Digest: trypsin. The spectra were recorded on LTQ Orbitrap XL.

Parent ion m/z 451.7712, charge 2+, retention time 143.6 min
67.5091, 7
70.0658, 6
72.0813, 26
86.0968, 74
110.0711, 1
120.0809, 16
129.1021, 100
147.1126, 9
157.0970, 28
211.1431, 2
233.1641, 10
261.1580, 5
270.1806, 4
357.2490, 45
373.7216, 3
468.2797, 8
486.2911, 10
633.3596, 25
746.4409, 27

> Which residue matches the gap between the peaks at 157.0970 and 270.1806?
That is a gap of 113.0836, so it matches leucine or isoleucine (L/I) (residue mass 113.0841).

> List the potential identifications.
GVLFEPLK (very strong)

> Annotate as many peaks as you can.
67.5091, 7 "?"
70.0658, 6 "immonium P"
72.0813, 26 "immonium V"
86.0968, 74 "immonium L/I"
110.0711, 1 "?"
120.0809, 16 "immonium F"
129.1021, 100 "a2+"
147.1126, 9 "y1+"
157.0970, 28 "b2+"
211.1431, 2 "internal PL"
233.1641, 10 "internal LF-CO"
261.1580, 5 "internal LF"
270.1806, 4 "b3+"
357.2490, 45 "y3+"
373.7216, 3 "y6++"
468.2797, 8 "y4-H2O+"
486.2911, 10 "y4+"
633.3596, 25 "y5+"
746.4409, 27 "y6+"

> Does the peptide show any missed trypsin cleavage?
None present.